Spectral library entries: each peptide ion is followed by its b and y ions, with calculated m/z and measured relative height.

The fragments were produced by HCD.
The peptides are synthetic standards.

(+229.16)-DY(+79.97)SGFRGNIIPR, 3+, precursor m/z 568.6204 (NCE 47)
{175.119, 90} "y1";
{193.132, 1} "y3++";
{272.172, 100} "y2";
{345.197, 50} "b1";
{385.256, 27} "y3";
{413.256, 8} "y7++";
{486.791, 6} "y8++";
{498.340, 17} "y4";
{515.301, 6} "y9++";
{518.229, 15} "b6++";
{546.739, 6} "b7++";
{558.817, 5} "y10++";
{588.227, 20} "b2";
{603.761, 56} "b8++";
{612.383, 11} "y5";
{660.303, 6} "b9++";
{669.404, 45} "y6";
{675.259, 18} "b3";
{680.332, 7} "y11++";
{732.280, 42} "b4";
{879.349, 11} "b5"

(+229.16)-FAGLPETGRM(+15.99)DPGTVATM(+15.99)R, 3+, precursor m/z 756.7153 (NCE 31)
{175.119, 9} "y1";
{377.239, 9} "b1";
{448.276, 5} "b2";
{505.297, 5} "b3";
{579.827, 7} "b9++";
{618.381, 20} "b4";
{710.858, 100} "b11++";
{712.835, 9} "y13++";
{751.377, 7} "y7";
{825.882, 5} "y15++";
{838.419, 2} "b14++";
{844.477, 16} "b6";
{848.429, 55} "y8";
{887.953, 5} "b15++";
{923.472, 5} "b16++";
{946.454, 5} "y18++";
{973.996, 5} "b17++";
{1047.514, 2} "b18++"

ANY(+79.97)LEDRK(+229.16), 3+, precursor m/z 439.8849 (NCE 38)
{186.087, 20} "b2";
{266.692, 85} "y2++";
{324.206, 59} "y3++";
{376.276, 50} "y1";
{388.727, 59} "y4++";
{429.117, 14} "b3";
{445.269, 81} "y5++";
{566.784, 100} "y6++";
{623.805, 100} "y7++"

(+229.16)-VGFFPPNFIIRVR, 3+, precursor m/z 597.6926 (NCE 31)
{175.119, 28} "y1";
{272.190, 3} "y4++";
{274.187, 3} "y2";
{328.732, 3} "y5++";
{329.239, 13} "b1";
{386.260, 6} "b2";
{402.266, 9} "y6++";
{430.288, 3} "y3";
{507.814, 5} "y8++";
{533.328, 42} "b3";
{543.373, 9} "y4";
{556.340, 35} "y9++";
{629.875, 6} "y10++";
{656.457, 8} "y5";
{680.397, 100} "b4";
{703.409, 3} "y11++";
{731.919, 31} "y12++";
{759.445, 21} "b11++";
{777.450, 1} "b5";
{803.525, 8} "y6";
{808.979, 18} "b12++";
{917.568, 7} "y7";
{988.545, 10} "b7";
{1014.621, 18} "y8";
{1111.673, 6} "y9";
{1135.614, 4} "b8";
{1248.698, 1} "b9"

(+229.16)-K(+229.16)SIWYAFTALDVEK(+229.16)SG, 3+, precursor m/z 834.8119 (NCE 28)
{604.366, 67} "b6++";
{649.372, 33} "y4";
{677.900, 67} "b7++";
{728.424, 100} "b8++";
{763.942, 100} "b9++";
{820.484, 67} "b10++";
{863.467, 67} "y6";
{877.998, 67} "b11++";
{927.532, 33} "b12++";
{976.551, 33} "y7"

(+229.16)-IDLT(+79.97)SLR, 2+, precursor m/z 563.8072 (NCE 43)
{175.119, 99} "y1";
{288.203, 8} "y2";
{343.254, 27} "b1";
{375.235, 13} "y3";
{458.281, 93} "b2";
{571.365, 100} "b3"